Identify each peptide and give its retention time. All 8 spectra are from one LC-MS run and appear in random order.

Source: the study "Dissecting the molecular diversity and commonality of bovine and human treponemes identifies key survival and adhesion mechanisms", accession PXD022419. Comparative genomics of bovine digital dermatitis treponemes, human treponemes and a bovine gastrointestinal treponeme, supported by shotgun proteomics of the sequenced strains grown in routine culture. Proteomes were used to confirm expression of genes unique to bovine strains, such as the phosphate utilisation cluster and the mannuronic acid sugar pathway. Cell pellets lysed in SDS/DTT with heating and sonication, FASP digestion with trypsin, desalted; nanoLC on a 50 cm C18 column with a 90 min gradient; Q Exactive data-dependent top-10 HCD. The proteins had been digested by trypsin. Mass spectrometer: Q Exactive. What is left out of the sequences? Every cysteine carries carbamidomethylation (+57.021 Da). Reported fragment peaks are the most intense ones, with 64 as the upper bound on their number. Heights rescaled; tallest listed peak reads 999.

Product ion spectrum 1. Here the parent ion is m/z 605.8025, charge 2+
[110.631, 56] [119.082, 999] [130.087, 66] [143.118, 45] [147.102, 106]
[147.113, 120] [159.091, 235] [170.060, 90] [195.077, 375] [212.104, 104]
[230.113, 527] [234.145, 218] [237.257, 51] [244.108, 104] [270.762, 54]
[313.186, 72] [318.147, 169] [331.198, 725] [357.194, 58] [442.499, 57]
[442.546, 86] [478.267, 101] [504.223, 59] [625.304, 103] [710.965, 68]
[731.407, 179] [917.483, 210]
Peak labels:
147.113 → y1 +K
234.145 → y2 +S
331.198 → y3 +P
478.267 → y4 +F
625.304 → y5 +M[+15.9949]
230.113 → b2 +TQ
130.087 → y1-NH3
313.186 → y3-H2O
731.407 → y7-CH4SO
917.483 → y8-CH4SO
212.104 → b2-H2O
244.108 → internal WG
318.147 → internal GIM[+15.9949]
357.194 → internal WGI
159.091 → Imm-W
Peptide call: TQWGIM[+15.9949]FPSK (99%)
RT (min): 54.9

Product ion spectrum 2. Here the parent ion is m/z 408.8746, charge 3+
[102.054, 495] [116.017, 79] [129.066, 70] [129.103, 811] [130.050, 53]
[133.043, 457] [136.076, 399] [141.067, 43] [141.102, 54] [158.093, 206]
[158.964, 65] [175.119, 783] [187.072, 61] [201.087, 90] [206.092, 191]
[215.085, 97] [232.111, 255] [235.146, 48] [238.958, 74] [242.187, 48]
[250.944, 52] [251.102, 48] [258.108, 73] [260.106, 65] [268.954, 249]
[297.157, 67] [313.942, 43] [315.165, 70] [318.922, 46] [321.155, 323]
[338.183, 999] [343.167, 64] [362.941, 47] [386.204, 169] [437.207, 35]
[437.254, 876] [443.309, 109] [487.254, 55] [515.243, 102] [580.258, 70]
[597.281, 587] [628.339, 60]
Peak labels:
175.119 → y1 +R
338.183 → y2 +Y
437.254 → y3 +V
597.281 → y4 +C
242.187 → b2 +IK
158.093 → y1-NH3
321.155 → y2-NH3
580.258 → y4-NH3
141.102 → b3-H2O^2+
187.072 → internal GE
201.087 → internal EA
232.111 → internal CV-CO
258.108 → internal GEA
260.106 → internal CV
297.157 → internal KGE-H2O
315.165 → internal KGE
386.204 → internal KGEA
102.054 → Imm-E
133.043 → Imm-C(cam)
136.076 → Imm-Y
Peptide call: IKGEAECVYR (98%)
RT (min): 24.6

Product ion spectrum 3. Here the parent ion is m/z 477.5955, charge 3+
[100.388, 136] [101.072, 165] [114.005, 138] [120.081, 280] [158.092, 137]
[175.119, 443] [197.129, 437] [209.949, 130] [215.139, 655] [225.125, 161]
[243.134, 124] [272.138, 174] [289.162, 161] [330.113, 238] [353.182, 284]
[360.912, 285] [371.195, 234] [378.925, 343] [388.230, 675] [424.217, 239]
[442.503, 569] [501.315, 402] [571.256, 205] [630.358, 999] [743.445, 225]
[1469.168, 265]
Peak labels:
175.119 → y1 +R
289.162 → y2 +N
388.230 → y3 +V
501.315 → y4 +I
630.358 → y5 +E
743.445 → y6 +L
243.134 → b2 +EI
371.195 → b3 +Q
158.092 → y1-NH3
272.138 → y2-NH3
225.125 → b2-H2O
353.182 → b3-H2O
424.217 → b4-H2O
571.256 → b5-H2O
215.139 → a2
101.072 → Imm-Q
Peptide call: EIQAM[+15.9949]VLEIVNR (99%)
RT (min): 57.7

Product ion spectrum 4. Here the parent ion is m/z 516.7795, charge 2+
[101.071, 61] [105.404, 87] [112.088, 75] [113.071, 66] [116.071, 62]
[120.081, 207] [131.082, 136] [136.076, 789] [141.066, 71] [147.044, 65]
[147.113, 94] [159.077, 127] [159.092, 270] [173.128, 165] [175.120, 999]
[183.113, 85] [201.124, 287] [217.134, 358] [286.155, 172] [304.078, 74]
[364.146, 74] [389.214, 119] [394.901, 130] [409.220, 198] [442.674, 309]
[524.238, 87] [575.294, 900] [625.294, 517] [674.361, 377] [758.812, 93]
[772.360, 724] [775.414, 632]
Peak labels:
175.120 → y1 +R
389.214 → y3 +VD
575.294 → y4 +W
674.361 → y5 +V
775.414 → y6 +T
159.077 → b2 +GT
141.066 → b2-H2O
131.082 → a2
173.128 → internal TV-CO
183.113 → internal TV-H2O
201.124 → internal TV
286.155 → internal VW
112.088 → Imm-R-NH3
159.092 → Imm-W
Peptide call: GTVTVWVDR (99%)
RT (min): 43.3

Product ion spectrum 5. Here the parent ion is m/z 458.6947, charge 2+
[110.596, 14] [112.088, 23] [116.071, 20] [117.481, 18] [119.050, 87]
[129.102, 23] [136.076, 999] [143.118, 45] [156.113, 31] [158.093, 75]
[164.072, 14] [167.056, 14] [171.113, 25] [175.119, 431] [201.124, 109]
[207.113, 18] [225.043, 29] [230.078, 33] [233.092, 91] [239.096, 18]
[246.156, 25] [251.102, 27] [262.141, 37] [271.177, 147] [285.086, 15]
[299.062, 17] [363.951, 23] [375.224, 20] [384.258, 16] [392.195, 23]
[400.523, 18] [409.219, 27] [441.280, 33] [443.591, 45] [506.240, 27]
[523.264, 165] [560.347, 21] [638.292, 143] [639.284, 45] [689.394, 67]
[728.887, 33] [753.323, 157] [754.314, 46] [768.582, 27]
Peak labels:
175.119 → y1 +R
246.156 → y2 +A
409.219 → y3 +Y
523.264 → y4 +N
638.292 → y5 +D
753.323 → y6 +D
158.093 → y1-NH3
392.195 → y3-NH3
506.240 → y4-NH3
251.102 → a2
230.078 → internal DN
112.088 → Imm-R-NH3
136.076 → Imm-Y
Peptide call: YDDNYAR (99%)
RT (min): 23.2

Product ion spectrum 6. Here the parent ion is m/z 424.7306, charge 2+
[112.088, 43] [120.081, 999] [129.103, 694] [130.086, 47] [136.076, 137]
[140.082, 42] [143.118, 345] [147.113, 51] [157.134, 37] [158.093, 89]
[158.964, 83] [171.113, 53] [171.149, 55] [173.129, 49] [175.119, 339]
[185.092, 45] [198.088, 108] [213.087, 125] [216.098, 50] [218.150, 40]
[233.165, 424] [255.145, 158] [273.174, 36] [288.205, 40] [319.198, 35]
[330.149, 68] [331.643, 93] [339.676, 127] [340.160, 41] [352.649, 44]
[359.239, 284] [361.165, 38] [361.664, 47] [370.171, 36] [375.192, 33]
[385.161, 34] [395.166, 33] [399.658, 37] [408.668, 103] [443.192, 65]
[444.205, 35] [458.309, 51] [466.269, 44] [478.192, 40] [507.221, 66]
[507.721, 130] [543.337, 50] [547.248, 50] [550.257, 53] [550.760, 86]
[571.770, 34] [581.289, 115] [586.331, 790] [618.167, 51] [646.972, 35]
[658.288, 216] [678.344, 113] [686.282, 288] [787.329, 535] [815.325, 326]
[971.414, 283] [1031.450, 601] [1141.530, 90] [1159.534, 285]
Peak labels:
147.113 → y1 +K
218.150 → y2 +A
319.198 → y3 +T
466.269 → y4 +F
581.289 → y5 +D
678.344 → y6 +P
339.676 → y6^2+
171.113 → b2 +AV
129.103 → y1-H2O
130.086 → y1-NH3
143.118 → a2
120.081 → Imm-F
Peptide call: AVPDFTAK (99%)
RT (min): 34.6

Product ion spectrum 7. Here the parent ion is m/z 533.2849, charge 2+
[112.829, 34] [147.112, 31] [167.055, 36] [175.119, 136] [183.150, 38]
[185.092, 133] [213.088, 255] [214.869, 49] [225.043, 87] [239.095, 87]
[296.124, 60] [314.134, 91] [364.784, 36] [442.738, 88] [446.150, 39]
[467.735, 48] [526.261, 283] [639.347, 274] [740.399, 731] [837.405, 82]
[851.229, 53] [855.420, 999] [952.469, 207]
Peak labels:
175.119 → y1 +R
526.261 → y4 +TSY
639.347 → y5 +L
740.399 → y6 +T
855.420 → y7 +D
952.469 → y8 +P
837.405 → y7-H2O
467.735 → y8-H2O^2+
183.150 → a2
185.092 → internal PD-CO
213.088 → internal PD
296.124 → internal PDT-H2O
314.134 → internal PDT
Peptide call: LPDTLTSYR (99%)
RT (min): 41.7

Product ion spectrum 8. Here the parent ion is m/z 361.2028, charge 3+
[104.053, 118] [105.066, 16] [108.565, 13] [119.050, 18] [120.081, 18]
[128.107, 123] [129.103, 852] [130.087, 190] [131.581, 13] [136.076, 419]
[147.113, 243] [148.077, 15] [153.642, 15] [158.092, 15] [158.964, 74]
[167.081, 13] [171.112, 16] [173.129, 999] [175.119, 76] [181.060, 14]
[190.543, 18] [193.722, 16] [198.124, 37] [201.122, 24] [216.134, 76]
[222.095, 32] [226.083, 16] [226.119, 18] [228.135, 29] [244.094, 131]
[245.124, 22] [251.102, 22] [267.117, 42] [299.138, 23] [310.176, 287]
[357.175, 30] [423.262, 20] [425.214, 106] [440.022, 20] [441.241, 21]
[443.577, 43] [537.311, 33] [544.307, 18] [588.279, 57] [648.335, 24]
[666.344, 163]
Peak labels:
147.113 → y1 +K
310.176 → y2 +Y
423.262 → y3 +I
537.311 → y4 +N
666.344 → y5 +E
441.241 → y7^2+ +SK
201.122 → b2 +SI
129.103 → y1-H2O
130.087 → y1-NH3
648.335 → y5-H2O
173.129 → a2
198.124 → internal SK-H2O
216.134 → internal SK
226.083 → internal EN-H2O
228.135 → internal NI
244.094 → internal EN
357.175 → internal ENI
136.076 → Imm-Y
Peptide call: SISKENIYK (99%)
RT (min): 23.4